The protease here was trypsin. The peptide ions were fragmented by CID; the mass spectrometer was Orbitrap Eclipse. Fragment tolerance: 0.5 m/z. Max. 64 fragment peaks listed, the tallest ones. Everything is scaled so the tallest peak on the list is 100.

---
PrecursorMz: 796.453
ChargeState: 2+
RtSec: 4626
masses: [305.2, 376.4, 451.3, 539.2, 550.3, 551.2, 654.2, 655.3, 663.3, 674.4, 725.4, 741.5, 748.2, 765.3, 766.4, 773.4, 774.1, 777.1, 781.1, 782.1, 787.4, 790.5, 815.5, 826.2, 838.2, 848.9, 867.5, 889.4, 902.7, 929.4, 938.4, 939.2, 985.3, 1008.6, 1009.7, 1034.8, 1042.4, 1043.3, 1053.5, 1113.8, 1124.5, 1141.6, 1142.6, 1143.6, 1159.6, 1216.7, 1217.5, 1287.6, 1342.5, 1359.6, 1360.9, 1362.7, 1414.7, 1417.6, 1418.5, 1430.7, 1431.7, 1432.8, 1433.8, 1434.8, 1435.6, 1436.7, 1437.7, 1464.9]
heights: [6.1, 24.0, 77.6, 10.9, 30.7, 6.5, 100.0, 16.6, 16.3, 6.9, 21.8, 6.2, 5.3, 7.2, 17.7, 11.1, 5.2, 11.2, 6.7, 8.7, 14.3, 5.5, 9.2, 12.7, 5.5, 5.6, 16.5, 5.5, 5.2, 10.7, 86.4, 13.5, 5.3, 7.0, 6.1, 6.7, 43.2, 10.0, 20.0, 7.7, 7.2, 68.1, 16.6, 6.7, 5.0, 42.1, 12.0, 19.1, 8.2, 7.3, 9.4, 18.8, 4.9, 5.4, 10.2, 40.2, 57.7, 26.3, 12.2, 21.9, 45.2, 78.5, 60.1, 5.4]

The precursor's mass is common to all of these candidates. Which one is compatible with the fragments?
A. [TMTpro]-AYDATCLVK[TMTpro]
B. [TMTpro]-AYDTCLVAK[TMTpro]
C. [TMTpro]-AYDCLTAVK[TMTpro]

The peptide is [TMTpro]-AYDATCLVK[TMTpro] (A).

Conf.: confident, 99%
Assignments: {"b3": 654.2, "y6": 938.4, "y1": 451.3, "b8": 1141.6, "b7": 1042.4, "y8": 1216.7, "y2": 550.3, "b1": 376.4, "b4": 725.4, "y7": 1053.5, "y4": 766.4, "b8 iso1": 1142.6, "b3 iso1": 655.3, "y5": 867.5, "y3": 663.3, "prec-H2O^2": 787.4, "y6 iso1": 939.2, "b5": 826.2, "y8 iso1": 1217.5, "b2": 539.2, "b6": 929.4, "b7 iso1": 1043.3, "b8-NH3": 1124.5, "y2 iso1": 551.2}